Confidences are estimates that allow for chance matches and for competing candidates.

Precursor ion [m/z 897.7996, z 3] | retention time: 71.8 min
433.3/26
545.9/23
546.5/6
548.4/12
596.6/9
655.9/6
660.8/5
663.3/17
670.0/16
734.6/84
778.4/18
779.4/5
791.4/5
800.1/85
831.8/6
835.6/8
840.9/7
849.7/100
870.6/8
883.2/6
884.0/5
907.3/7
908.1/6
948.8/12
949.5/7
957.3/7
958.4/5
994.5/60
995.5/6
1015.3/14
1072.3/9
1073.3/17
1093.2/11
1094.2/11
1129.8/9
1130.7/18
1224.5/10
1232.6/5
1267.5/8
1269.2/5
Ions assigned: 433.3 = y(2) +GK[+229.1629], 548.4 = y(3) +D, 663.3 = y(4) +D, 778.4 = y(5) +D, 907.3 = y(6) +E, 994.5 = y(7) +S, 1224.5 = y(9) +MV, 545.9 = b(5)++, 596.6 = b(6)++ +T, 670.0 = b(7)++ +F, 734.6 = b(8)++ +E, 800.1 = b(9)++ +M, 849.7 = b(10)++ +V, 1015.3 = b(13)++ +SED, 1072.3 = b(14)++ +D, 1129.8 = b(15)++ +D, 948.8 = b(12)-H2O++, 779.4 = y(5) 13C, 995.5 = y(7) 13C
Proposed sequence: [+229.1629]-K[+229.1629]LQFDTFEMVSEDDDGK[+229.1629] - high, 99%
Error: +1.9 ppm | Matched intensity: 76% | Protein match: Dual E2 ubiquitin-conjugating enzyme/E3 ubiquitin-protein ligase BIRC6 (Birc6, O88738) | Residues: 4559-4575 | Organism: Mus musculus | Stretches of unproven order: K1-D5, G16-K17

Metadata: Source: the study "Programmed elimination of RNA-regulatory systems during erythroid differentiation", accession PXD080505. Organisms in this study: Homo sapiens and Mus musculus. Sample details: material: sorted blood reticulocytes; method: TMT multiplexed, SPS-MS3 with FAIMS; fraction: BPRP fraction 07. The proteins underwent trypsin digestion. Method used for fragmentation: CID. MS2 resolution: low (0.5 m/z tolerance).